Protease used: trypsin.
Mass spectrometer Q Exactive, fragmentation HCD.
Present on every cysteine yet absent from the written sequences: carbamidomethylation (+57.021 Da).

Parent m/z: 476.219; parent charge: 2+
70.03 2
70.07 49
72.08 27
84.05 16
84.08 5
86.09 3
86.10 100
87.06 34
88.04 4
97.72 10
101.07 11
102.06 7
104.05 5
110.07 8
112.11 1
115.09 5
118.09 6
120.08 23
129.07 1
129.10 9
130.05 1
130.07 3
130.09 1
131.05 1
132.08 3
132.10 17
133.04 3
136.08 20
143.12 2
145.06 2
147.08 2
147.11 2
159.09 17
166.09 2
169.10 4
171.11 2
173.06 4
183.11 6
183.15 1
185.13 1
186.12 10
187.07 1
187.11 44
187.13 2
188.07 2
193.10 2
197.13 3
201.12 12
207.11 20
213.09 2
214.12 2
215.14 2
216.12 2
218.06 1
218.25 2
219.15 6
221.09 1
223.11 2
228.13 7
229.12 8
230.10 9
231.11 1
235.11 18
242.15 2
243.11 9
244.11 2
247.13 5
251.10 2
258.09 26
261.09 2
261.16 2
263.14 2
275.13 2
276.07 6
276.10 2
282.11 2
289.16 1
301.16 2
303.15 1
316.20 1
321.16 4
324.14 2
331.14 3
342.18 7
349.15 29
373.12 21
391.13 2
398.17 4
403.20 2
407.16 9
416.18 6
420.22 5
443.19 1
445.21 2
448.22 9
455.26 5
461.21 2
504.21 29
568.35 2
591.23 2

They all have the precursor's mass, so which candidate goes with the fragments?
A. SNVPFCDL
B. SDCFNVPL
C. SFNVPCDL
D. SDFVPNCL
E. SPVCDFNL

C, sequence SFNVPCDL.

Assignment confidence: very strong
Ion assignments:
- immonium P, 70.07
- immonium V, 72.08
- immonium L/I, 86.10
- immonium N, 87.06
- immonium D, 88.04
- immonium F, 120.08
- y1, 132.10
- immonium C(cam), 133.04
- int. NV-CO, 186.12
- int. VP, 197.13
- a2, 207.11
- int. NV, 214.12
- y2-H2O, 229.12
- int. PC-CO, 230.10
- b2, 235.11
- y2, 247.13
- int. PC, 258.09
- int. CD, 276.07
- a3, 321.16
- b3-H2O, 331.14
- b3, 349.15
- int. PCD, 373.12
- y3, 407.16
- a4, 420.22
- b4, 448.22
- y4, 504.21